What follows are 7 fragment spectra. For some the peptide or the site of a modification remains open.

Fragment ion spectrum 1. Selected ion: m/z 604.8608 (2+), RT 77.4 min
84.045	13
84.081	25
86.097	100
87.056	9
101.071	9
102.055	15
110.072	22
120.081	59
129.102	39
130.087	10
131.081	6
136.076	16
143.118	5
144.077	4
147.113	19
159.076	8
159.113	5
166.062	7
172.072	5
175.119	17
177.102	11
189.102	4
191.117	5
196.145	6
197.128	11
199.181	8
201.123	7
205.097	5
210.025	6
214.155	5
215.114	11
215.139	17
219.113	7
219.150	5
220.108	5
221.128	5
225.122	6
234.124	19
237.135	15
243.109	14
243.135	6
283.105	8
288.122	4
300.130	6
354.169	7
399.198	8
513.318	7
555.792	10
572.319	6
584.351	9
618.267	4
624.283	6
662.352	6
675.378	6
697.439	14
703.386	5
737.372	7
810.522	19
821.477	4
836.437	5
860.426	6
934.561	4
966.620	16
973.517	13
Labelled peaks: 86.097 Imm-L/I | 810.522 y7 | 175.119 y1 | 966.620 y9 | 243.109 b2 | 697.439 y6 | 84.045 Imm-Q-NH3 | 215.114 a2 | 87.056 Imm-N | 584.351 y5 | 101.071 Imm-Q | 283.105 b3-NH3 | 399.198 b4 | 513.318 y4 | 300.130 b3 | 172.072 b1 | 144.077 a1
Top candidate: (cam)-NAGVILAPLQR (85%)
Mods: carbamidomethylation on the N-terminus
Matched intensity: 36%
From protein: Nicotinamide/nicotinic acid mononucleotide adenylyltransferase 1 (NMNAT1, Q9HAN9)

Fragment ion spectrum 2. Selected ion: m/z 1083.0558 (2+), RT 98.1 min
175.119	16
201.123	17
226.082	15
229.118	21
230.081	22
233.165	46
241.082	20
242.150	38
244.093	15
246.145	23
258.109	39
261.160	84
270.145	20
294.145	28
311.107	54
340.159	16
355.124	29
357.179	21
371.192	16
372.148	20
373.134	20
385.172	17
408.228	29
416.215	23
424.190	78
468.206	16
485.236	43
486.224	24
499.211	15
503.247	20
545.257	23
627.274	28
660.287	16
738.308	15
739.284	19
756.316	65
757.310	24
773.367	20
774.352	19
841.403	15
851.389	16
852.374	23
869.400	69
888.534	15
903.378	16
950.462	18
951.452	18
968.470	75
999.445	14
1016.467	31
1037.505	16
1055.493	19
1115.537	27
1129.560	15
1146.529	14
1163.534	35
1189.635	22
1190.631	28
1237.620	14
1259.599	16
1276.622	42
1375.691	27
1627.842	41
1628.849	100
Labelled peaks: nothing assigned
Top candidate: unassigned

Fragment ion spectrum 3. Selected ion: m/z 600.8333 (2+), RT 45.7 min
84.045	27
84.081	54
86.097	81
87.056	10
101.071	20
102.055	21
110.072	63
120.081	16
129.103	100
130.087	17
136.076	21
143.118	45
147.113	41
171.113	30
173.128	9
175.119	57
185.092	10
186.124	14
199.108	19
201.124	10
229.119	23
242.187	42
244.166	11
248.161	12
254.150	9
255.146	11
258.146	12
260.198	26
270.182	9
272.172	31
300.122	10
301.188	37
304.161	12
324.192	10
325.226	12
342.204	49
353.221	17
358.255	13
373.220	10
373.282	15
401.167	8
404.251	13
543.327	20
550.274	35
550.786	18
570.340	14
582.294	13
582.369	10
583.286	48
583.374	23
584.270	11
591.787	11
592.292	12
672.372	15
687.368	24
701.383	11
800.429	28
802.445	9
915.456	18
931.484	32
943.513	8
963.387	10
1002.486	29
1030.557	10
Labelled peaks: 86.097 Imm-L/I | 175.119 y1 | 84.081 Imm-K-NH3 | 143.118 a1 | 242.187 a2 | 931.484 y7 | 171.113 b1 | 84.045 Imm-E-H2O | 102.055 Imm-E | 101.071 Imm-Q | 304.161 y2 | 1030.557 y8 | 270.182 b2 | 802.445 y6
Top candidate: (cam)-LVEQLKEER (40%)

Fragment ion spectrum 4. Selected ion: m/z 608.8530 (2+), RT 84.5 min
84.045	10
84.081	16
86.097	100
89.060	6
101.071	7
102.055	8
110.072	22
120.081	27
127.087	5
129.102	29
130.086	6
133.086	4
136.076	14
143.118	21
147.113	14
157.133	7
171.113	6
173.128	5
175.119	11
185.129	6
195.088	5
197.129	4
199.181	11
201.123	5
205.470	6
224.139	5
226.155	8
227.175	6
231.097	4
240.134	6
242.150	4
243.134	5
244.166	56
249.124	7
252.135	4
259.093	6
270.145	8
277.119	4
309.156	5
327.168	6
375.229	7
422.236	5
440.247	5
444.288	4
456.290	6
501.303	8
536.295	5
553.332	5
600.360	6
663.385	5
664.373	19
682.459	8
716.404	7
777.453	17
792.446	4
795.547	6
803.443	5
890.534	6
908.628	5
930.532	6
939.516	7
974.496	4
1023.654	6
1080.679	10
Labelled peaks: 86.097 Imm-L/I | 244.166 y2 | 129.102 y1-H2O | 143.118 a2 | 664.373 y6 | 777.453 y7 | 84.081 Imm-K-NH3 | 147.113 y1 | 136.076 Imm-Y | 199.181 int LL-CO | 226.155 y2-H2O | 270.145 int LSS(-h2o) | 501.303 y5 | 716.404 b7 | 227.175 int LL | 171.113 b2 | 240.134 b3-H2O | 890.534 y8 | 327.168 b4 | 130.086 y1-NH3 | 173.128 int LS-CO | 553.332 b6 | 309.156 b4-H2O | 201.123 int LS | 422.236 b5-H2O | 440.247 b5 | 252.135 int LSS(-h2o)-H2O | 444.288 y4
Top candidate: GLSS(-h2o)LLYGSIPK (50%); or GLS(-h2o)SLLYGSIPK (40%)
The doubt is over which residue is modified.
From protein: Tricarboxylate transport protein, mitochondrial (SLC25A1, P53007)

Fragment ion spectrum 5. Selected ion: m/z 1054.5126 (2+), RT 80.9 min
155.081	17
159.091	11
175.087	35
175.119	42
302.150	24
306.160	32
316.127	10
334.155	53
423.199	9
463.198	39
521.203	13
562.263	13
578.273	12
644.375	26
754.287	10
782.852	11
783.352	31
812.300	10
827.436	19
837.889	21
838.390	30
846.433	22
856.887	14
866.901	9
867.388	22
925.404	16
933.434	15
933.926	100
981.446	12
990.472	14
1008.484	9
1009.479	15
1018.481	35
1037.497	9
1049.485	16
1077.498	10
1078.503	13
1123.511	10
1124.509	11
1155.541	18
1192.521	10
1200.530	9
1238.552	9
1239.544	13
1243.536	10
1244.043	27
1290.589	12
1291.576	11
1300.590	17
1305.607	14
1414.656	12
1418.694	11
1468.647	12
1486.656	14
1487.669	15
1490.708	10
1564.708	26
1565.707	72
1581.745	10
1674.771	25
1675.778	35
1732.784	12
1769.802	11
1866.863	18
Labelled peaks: 933.926 y16^2 | 1565.707 y13 | 175.119 y1 | 783.352 y13^2 | 302.150 int PGF | 1866.863 y16 | 925.404 y16-NH3^2 | 990.472 y17^2 | 856.887 y14^2 | 562.263 y9^2 | 981.446 y17-H2O^2 | 1468.647 y12 | 1124.509 y9+i | 1769.802 y15 | 1123.511 y9 | 1238.552 y10 | 1008.484 y8
Top candidate: KLPGFPTQ(deam)DDEVMMLTER (40%)

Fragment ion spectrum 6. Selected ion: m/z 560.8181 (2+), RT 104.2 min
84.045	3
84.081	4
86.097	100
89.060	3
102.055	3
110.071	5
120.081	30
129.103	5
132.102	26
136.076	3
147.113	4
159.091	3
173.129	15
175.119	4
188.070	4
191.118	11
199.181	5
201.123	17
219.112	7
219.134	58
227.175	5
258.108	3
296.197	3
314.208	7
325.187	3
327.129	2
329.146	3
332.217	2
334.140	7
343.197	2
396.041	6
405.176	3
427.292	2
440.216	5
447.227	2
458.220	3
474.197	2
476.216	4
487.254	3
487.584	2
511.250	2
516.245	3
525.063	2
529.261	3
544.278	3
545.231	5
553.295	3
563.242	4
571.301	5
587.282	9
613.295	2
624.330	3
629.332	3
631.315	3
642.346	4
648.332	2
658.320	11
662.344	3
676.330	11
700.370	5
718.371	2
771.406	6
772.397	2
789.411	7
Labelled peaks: 86.097 Imm-L/I | 219.134 y2 | 120.081 Imm-F | 132.102 y1 | 201.123 y2-H2O | 658.320 b7-H2O | 191.118 a2 | 676.330 b7 | 314.208 y3-H2O | 334.140 b3 | 219.112 b2 | 789.411 b8 | 771.406 b8-H2O | 227.175 int LL | 545.231 b6-H2O | 199.181 int LL-CO | 563.242 b6 | 476.216 b5 | 258.108 int ADA | 405.176 b4 | 329.146 int ADAA | 332.217 y3 | 648.332 a7 | 343.197 int AASL | 427.292 y4-H2O
Top candidate: FADAASLLLSL (99%)
Mods: none
Matched intensity: 70%
From protein: Nuclear pore complex protein Nup85 (NUP85, Q9BW27)

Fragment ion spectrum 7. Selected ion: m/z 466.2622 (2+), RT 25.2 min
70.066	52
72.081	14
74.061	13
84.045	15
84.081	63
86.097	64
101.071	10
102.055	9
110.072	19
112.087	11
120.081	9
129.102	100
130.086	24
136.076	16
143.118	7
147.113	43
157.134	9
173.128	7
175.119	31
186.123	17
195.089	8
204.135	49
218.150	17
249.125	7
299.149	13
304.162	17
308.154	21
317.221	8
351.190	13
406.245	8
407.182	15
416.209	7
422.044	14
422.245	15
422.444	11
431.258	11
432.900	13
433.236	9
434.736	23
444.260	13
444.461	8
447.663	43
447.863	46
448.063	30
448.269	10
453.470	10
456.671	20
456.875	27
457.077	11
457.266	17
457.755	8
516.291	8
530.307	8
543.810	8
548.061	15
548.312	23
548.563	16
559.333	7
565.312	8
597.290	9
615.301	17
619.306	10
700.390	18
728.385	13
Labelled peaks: 129.102 y1-H2O | 86.097 Imm-L/I | 84.081 Imm-K-NH3 | 204.135 y2 | 147.113 y1 | 130.086 y1-NH3 | 308.154 b5^2 | 110.072 Imm-H | 700.390 a6 | 186.123 y2-H2O | 615.301 b5 | 136.076 Imm-Y | 299.149 b5-H2O^2 | 74.061 Imm-T | 351.190 b3 | 728.385 b6 | 112.087 Imm-R-NH3 | 597.290 b5-H2O | 317.221 y3
Top candidate: RGHYTIGK (95%)
Mods: none
Matched intensity: 44%

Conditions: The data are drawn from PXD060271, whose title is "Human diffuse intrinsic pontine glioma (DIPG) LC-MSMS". The analysed material came from Homo sapiens. Experimental condition: material: cells; extract: anti-Flag immunoprecipitation. Digestion of the proteins employed trypsin. Setup: Q Exactive HF, HCD.